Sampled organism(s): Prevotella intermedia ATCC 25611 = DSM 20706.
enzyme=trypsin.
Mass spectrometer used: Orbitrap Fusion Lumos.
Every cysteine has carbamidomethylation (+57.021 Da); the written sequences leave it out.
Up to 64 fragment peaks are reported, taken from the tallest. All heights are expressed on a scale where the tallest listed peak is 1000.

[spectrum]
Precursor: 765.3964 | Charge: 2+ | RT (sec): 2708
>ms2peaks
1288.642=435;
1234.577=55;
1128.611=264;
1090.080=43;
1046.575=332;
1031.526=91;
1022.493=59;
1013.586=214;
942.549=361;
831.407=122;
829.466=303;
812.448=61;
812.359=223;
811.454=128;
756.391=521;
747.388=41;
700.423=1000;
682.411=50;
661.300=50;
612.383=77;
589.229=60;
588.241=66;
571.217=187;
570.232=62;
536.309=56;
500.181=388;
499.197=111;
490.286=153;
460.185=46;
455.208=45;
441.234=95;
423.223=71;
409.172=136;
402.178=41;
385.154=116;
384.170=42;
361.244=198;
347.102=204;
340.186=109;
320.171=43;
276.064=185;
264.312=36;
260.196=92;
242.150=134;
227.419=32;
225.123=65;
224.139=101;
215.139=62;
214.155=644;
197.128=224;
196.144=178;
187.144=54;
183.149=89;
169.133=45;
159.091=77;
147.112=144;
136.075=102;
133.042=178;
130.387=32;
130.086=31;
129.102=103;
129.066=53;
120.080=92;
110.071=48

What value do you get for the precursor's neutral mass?
From (m/z − 1.00728) × 2 we get 1528.778 Da.

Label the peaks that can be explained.
147.112 (y1), 260.196 (y2), 361.244 (y3), 490.286 (y4), 700.423 (y6), 829.466 (y7), 942.549 (y8), 1013.586 (y9), 1128.611 (y10), 1288.642 (y11), 242.150 (b2), 402.178 (b3), 588.241 (b5), 129.102 (y1-H2O), 130.086 (y1-NH3), 682.411 (y6-H2O), 811.454 (y7-H2O), 224.139 (b2-H2O), 225.123 (b2-NH3), 384.170 (b3-H2O), 385.154 (b3-NH3), 499.197 (b4-H2O), 500.181 (b4-NH3), 570.232 (b5-H2O), 571.217 (b5-NH3), 812.359 (b7-H2O), 1022.493 (b9-H2O), 214.155 (a2), 756.391 (precursor-H2O++), 187.144 (int(TL-CO)), 197.128 (int(TL-H2O)), 215.139 (int(TL)), 276.064 (int(CD)), 340.186 (int(LEP)), 347.102 (int(CDA)), 441.234 (int(PIET)), 460.185 (int(ICDA)), 133.042 (imm. C(cam))

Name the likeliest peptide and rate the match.
QICDALEPIETLK
Certainty: 99%

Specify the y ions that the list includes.
y1, y2, y3, y4, y6, y7, y8, y9, y10 and y11.